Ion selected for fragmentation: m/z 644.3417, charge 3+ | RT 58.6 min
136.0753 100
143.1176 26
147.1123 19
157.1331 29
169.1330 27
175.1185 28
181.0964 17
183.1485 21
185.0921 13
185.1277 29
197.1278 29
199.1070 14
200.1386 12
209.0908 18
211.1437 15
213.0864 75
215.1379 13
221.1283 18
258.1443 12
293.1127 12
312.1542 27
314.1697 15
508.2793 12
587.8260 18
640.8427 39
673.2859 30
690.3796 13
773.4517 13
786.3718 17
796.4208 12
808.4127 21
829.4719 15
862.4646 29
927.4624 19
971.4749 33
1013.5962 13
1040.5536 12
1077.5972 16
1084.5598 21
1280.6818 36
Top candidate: EPIPDVPVIYFC[Carbamidomethyl]RPTK
Est. probability: 90%
Modifications: carbamidomethylation on C12 | Calculated mass: 1930.0023 Da | Explained intensity: 39% | Cleavages seen: 7 of 15 | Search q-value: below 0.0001 | From protein: Uncharacterized protein (PTTT1_LOCUS5414, A0A8J9X0T9) | Protein's organism: Phaeodactylum tricornutum | Precursor neutral mass: 1930.003 Da
Fragment annotation:
mz,ion
136.0753,immonium Y
147.1123,y1+
199.1070,a2+
209.0908,b2-H2O+
312.1542,internal PDV
508.2793,internal PDVPV
640.8427,y10++
690.3796,y11++
796.4208,y13++
808.4127,y6+
971.4749,y7+
1084.5598,y8+
1280.6818,y10+

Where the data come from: This one is from Phaeodactylum tricornutum. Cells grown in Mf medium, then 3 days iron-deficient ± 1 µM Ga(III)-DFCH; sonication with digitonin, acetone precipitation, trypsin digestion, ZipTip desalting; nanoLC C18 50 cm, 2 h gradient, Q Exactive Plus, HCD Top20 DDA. The protease used was trypsin. Instrument for these spectra: Q Exactive Plus.